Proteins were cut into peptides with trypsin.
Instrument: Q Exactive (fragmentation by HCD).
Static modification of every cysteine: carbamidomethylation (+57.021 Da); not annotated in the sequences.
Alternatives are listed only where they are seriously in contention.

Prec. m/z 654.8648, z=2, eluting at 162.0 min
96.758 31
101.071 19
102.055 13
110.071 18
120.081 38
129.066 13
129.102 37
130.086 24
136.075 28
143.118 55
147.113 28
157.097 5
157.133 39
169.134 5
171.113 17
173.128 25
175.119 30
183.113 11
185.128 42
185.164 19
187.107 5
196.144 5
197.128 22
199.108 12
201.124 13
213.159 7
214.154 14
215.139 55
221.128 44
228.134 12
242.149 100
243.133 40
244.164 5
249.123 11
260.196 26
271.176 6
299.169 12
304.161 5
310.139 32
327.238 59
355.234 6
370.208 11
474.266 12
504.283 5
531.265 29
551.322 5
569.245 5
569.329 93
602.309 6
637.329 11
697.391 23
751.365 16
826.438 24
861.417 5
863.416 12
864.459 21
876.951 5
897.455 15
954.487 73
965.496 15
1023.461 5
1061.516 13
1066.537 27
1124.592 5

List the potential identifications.
LAGIGAEGAPPDLK - 99%

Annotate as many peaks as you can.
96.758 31 ?
101.071 19 ?
102.055 13 immonium E
110.071 18 ?
120.081 38 ?
129.066 13 ?
129.102 37 y1-H2O
130.086 24 y1-NH3
136.075 28 ?
143.118 55 ?
147.113 28 y1
157.097 5 ?
157.133 39 a2
169.134 5 ?
171.113 17 ?
173.128 25 ?
175.119 30 ?
183.113 11 ?
185.128 42 b2
185.164 19 ?
187.107 5 ?
196.144 5 ?
197.128 22 ?
199.108 12 ?
201.124 13 ?
213.159 7 ?
214.154 14 a3
215.139 55 ?
221.128 44 ?
228.134 12 int. GIG
242.149 100 b3
243.133 40 ?
244.164 5 ?
249.123 11 ?
260.196 26 y2
271.176 6 ?
299.169 12 int. AGIG
304.161 5 ?
310.139 32 int. PPD
327.238 59 a4
355.234 6 b4
370.208 11 ?
474.266 12 ?
504.283 5 ?
531.265 29 ?
551.322 5 y5-H2O
569.245 5 ?
569.329 93 y5
602.309 6 ?
637.329 11 ?
697.391 23 y7
751.365 16 ?
826.438 24 ?
861.417 5 ?
863.416 12 ?
864.459 21 ?
876.951 5 ?
897.455 15 ?
954.487 73 y10
965.496 15 ?
1023.461 5 ?
1061.516 13 ?
1066.537 27 ?
1124.592 5 y12

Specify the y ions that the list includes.
y1, y2, y5, y7, y10 and y12.